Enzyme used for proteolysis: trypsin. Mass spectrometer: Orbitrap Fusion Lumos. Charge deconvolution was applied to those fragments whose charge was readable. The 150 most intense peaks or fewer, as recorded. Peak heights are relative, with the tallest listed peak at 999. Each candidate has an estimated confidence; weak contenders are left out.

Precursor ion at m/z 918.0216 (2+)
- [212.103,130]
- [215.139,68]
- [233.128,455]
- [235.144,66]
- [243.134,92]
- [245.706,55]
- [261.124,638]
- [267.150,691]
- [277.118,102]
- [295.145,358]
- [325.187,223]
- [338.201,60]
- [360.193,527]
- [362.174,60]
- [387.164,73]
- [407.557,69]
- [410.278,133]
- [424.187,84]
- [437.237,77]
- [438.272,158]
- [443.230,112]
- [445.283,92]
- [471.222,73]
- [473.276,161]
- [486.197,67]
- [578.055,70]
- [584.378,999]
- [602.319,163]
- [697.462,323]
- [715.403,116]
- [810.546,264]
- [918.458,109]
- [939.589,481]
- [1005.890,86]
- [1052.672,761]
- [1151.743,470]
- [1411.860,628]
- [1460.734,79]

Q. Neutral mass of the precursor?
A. Using (m/z − 1.00728) × 2, the mass is 1834.029 Da.

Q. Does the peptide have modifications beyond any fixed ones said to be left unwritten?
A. No.

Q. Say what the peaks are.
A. 212.103 int(PN), 215.139 int(IE-CO), 233.128 int(PY-CO), 243.134 int(IE), 261.124 int(PY), 267.150 a2, 277.118 int(FE), 295.145 b2, 325.187 int(LPN), 360.193 int(PYV), 424.187 b3, 438.272 int(ILPN), 473.276 int(PYVI), 584.378 y5, 602.319 int(PYVIE), 697.462 y6, 715.403 int(PYVIEI), 810.546 y7, 939.589 y8, 1052.672 y9, 1151.743 y10, 1411.860 y12

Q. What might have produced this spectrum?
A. FFEPYVIEILPNILK, high, 99%

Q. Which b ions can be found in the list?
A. b2 and b3.

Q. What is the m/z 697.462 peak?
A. You are looking at y6 at m/z 697.462, which corresponds to the last 6 residues (LPNILK), charge 1+.

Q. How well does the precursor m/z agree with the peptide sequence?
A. The calculated value is m/z 918.0213, and the resulting error is +0.3 ppm.

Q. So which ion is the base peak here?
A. m/z 584.378: y5, the last 5 residues (PNILK), charge 1+.